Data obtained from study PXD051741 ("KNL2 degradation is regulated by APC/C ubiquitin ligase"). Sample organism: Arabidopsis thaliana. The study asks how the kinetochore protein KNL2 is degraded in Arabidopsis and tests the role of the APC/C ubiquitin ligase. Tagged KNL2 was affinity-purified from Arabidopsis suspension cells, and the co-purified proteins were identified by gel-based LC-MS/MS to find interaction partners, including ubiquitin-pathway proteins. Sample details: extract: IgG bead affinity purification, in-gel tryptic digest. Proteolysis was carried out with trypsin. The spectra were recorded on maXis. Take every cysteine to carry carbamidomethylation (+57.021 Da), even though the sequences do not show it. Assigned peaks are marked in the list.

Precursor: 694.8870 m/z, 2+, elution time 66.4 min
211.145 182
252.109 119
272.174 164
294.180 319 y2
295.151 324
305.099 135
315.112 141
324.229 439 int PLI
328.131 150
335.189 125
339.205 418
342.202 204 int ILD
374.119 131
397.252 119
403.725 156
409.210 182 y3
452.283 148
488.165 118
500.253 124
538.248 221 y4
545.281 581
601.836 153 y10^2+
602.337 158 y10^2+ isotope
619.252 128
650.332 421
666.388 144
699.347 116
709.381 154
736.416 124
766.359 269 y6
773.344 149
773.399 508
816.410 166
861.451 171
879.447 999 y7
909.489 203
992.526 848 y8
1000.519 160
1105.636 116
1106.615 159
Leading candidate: SVPLILDIEDFK
Certainty: confident
Mods: none | Chemical formula: C65H105N13O20 | Mass error: -0.3 ppm | Share of listed intensity explained: 39% | Bond coverage: 7 of 11 | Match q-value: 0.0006 | Measured neutral mass: 1387.759 Da | Cleavage: one end was not made by the enzyme | Residues the ladder does not order: S1-V2, P3-L4, D7-I8, F11-K12